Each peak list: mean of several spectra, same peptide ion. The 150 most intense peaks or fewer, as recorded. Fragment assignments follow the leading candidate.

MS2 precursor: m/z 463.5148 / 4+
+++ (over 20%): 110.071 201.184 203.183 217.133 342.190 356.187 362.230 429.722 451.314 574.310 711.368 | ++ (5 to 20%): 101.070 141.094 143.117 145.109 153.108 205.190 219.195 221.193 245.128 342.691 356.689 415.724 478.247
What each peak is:
451.314: y1
362.230: b1
574.310: b3
711.368: b4
356.187: b4^2
429.722: b5^2
478.247: b6^2
217.133: int FP-28
245.128: int FP
101.070: immonium Q
110.071: immonium H
356.689: b4^2+i
Suggested sequence: (+304.21)-GPDHFPFQGLK(+304.21), 99%
Molecular formula: C73[13C]14H131N21[15N]2O21
Calculated monoisotopic mass: 1850.0300 Da
Intensity explained: 68%
Backbone bonds with an ion: 6 of 10
Source protein: NADP-dependent glyceraldehyde-3-phosphate dehydrogenase (ALDH11A3, Q1WIQ6)
Position in protein: 452-462
Taxon: Arabidopsis thaliana

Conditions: Sample from Arabidopsis thaliana. Fragment ions were generated by HCD.